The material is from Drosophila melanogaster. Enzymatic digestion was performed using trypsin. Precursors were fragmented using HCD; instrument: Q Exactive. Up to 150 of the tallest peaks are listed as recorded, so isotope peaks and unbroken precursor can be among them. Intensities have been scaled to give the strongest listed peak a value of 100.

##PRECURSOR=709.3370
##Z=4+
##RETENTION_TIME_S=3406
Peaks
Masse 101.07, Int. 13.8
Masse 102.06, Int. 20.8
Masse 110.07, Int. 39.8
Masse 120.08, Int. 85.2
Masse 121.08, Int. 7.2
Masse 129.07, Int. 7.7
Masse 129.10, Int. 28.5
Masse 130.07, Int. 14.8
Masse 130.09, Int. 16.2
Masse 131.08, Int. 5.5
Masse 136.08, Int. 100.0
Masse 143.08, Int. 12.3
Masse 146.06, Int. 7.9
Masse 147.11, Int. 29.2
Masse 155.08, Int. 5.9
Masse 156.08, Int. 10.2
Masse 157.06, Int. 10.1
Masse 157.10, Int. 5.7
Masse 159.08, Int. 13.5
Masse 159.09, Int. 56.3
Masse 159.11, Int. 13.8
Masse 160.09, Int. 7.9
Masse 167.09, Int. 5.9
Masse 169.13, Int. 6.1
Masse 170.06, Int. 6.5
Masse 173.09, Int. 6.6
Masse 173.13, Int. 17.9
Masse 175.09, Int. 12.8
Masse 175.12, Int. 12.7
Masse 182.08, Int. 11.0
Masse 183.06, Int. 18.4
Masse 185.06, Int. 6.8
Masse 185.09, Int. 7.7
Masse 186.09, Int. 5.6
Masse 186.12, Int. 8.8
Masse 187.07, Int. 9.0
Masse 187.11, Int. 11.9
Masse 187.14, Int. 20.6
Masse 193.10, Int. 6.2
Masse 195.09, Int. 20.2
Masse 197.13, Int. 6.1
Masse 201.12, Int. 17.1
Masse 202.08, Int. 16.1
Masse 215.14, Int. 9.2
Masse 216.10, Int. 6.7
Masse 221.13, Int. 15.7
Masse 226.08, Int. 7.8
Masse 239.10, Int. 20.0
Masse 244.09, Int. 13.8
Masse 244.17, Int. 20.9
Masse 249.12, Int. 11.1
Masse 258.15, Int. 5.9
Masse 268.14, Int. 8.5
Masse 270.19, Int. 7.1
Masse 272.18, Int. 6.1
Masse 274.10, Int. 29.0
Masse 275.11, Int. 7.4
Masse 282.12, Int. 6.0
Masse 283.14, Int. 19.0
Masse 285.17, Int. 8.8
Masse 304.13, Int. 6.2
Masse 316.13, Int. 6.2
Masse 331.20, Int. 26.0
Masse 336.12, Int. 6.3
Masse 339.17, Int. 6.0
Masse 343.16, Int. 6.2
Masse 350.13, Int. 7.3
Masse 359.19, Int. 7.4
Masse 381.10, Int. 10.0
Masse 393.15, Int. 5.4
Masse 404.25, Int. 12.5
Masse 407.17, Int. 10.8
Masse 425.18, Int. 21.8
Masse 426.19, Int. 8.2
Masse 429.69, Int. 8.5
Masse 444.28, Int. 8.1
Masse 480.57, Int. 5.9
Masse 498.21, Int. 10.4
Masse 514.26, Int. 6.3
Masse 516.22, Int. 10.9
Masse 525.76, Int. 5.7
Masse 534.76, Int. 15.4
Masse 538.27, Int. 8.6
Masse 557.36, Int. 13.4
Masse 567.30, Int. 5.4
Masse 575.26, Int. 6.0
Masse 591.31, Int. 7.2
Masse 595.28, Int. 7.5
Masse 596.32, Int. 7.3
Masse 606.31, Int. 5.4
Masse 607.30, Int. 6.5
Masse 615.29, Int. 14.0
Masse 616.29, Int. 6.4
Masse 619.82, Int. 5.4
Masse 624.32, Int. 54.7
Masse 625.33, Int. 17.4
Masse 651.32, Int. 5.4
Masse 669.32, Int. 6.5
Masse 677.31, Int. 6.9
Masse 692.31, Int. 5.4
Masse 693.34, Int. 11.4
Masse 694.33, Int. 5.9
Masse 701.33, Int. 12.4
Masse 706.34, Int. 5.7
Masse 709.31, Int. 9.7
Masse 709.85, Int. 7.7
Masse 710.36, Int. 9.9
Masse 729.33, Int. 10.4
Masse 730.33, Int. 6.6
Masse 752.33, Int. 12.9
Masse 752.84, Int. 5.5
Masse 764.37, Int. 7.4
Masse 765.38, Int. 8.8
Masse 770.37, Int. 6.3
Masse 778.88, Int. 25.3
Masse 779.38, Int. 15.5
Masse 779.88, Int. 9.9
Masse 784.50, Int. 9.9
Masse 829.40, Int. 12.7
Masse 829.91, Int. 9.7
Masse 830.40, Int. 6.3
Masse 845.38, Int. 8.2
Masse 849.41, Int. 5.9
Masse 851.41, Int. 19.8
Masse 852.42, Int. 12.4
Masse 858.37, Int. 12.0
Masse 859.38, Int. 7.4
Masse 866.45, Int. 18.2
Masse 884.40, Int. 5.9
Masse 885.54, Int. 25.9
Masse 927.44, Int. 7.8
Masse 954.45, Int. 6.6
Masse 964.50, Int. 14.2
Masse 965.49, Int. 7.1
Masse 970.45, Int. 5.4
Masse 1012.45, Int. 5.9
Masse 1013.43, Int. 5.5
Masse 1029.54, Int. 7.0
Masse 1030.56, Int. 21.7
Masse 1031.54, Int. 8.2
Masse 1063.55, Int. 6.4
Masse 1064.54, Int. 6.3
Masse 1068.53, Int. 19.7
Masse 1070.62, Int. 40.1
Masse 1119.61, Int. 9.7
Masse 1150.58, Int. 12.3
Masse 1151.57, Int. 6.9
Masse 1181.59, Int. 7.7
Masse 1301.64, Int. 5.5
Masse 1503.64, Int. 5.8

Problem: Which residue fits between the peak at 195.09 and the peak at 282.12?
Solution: Peak-to-peak difference 87.03; matches serine (S), residue mass 87.03.

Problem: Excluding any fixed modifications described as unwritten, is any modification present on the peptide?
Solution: The answer is no.

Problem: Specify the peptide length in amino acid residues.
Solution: Residues: 28.

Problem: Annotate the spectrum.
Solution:
120.08,immonium F
110.07,immonium H
147.11,y1
274.10,internal DGT
129.10,y1-H2O
778.88,y16++
102.06,immonium E
195.09,b2
851.41,y9
130.09,y1-NH3
779.38,y16++ 13C
964.50,y10
615.29,b6
829.40,y17++
404.25,y4
1150.58,y12
858.37,b8
693.34,y7
516.22,b5
407.17,internal PDGH
498.21,b5-H2O
729.33,b7
779.88,y16++ 13C2
429.69,b8++
275.11,internal DGT 13C
359.19,internal LSAS
764.37,y8
859.38,b8 13C
121.08,immonium F 13C
730.33,b7 13C
1063.55,y11
616.29,b6 13C
770.37,y16-NH3++
343.16,internal VNE
282.12,b3
167.09,a2
1012.45,b10-H2O
258.15,internal GTV
1013.43,b10-NH3
606.31,y6
567.30,y12-NH3++

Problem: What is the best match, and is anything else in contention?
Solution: GHSSFVNEATFTPDGHSVLSASSDGTVK
Certainty: 99%
Alternative assignments: none found

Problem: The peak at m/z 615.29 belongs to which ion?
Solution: The peak at m/z 615.29 belongs to b6, i.e. the first 6 residues (GHSSFV), charge 1+.

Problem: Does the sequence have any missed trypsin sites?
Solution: There are none.

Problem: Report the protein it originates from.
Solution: WD40 repeat-containing protein SMU1 (Smu1, Q9VE18), residues 347 to 374.